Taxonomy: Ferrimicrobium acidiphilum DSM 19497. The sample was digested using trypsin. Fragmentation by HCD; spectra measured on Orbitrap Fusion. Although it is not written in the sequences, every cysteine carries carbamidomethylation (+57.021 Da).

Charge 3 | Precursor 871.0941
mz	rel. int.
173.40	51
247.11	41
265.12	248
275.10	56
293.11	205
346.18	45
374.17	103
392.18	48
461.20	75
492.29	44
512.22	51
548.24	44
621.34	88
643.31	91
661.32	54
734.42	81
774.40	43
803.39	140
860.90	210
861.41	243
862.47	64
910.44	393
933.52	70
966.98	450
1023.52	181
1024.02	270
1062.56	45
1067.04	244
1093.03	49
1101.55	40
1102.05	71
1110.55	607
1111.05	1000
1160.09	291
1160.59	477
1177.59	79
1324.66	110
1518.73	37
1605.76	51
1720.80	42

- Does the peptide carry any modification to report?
  No reportable modification.

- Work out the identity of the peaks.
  {"y4": 492.29, "y5": 621.34, "y6": 734.42, "y8": 933.52, "y9": 1062.56, "y10": 1177.59, "y11": 1324.66, "y13": 1518.73, "y14": 1605.76, "y14++": 803.39, "y15": 1720.80, "y15++": 860.90, "y16++": 910.44, "y17++": 966.98, "y18++": 1023.52, "y19++": 1067.04, "y20++": 1110.55, "y21++": 1160.09, "b2": 293.11, "b3": 392.18, "y20-H2O++": 1101.55, "b2-H2O": 275.10, "b3-H2O": 374.17, "b4-H2O": 461.20, "b5-H2O": 548.24, "b6-H2O": 661.32, "b7-H2O": 774.40, "a2": 265.12, "y15++ M+1": 861.41, "y18++ M+1": 1024.02, "y20-H2O++ M+1": 1102.05, "y20++ M+1": 1111.05, "y21++ M+1": 1160.59}

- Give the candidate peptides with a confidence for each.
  {"EYVSSLLVDSGHFDEAQIEAFVR": "99%"}

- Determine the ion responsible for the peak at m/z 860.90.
  The peak at m/z 860.90 is assigned to y15++, which represents the last 15 residues (DSGHFDEAQIEAFVR), charge 2+.

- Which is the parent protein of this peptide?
  Glucose-6-phosphate 1-dehydrogenase (zwf1, A0A0D8FXE6), residues 53 to 75.

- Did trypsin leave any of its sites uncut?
  Zero missed sites.